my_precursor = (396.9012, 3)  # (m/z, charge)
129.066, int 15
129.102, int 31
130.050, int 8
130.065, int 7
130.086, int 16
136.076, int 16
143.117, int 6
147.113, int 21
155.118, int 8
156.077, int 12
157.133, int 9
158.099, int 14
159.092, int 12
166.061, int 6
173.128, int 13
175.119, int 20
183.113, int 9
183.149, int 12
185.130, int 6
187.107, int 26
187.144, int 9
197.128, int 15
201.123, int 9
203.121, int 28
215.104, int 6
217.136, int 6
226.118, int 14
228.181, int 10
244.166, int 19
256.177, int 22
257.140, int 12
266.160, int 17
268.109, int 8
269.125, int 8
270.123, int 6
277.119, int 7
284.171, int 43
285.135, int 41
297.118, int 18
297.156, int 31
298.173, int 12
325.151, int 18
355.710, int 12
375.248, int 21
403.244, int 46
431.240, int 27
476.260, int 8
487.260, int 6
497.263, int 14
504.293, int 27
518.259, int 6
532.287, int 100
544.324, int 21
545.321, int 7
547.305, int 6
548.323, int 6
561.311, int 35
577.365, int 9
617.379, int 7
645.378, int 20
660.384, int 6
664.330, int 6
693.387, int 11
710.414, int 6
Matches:
1) RVFEIIFHK | very strong, 99%
PTMs: none | Chemical formula: C58H89N15O12 | Theoretical neutral mass: 1187.6815 Da | Share of listed intensity explained: 42% | Backbone bonds with an ion: 7 of 8 | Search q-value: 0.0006 | Species: Cupriavidus metallidurans | Measured neutral mass: 1187.682 Da
Peak assignments: y1-H2O = 129.102, y1-NH3 = 130.086, y1 = 147.113, a2 = 228.181, b2 = 256.177, y2-H2O = 266.160, y2 = 284.171, a3 = 375.248, b3 = 403.244, y3 = 431.240, a4 = 504.293, b4 = 532.287, y4 = 544.324, a5 = 617.379, b5 = 645.378

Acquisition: The sample derives from Cupriavidus metallidurans CH34. Recorded for this sample: medium: Tris-buffered mineral salt medium with sodium gluconate. The proteins had been digested by trypsin. Instrument = Orbitrap Exploris 480; fragmentation = HCD.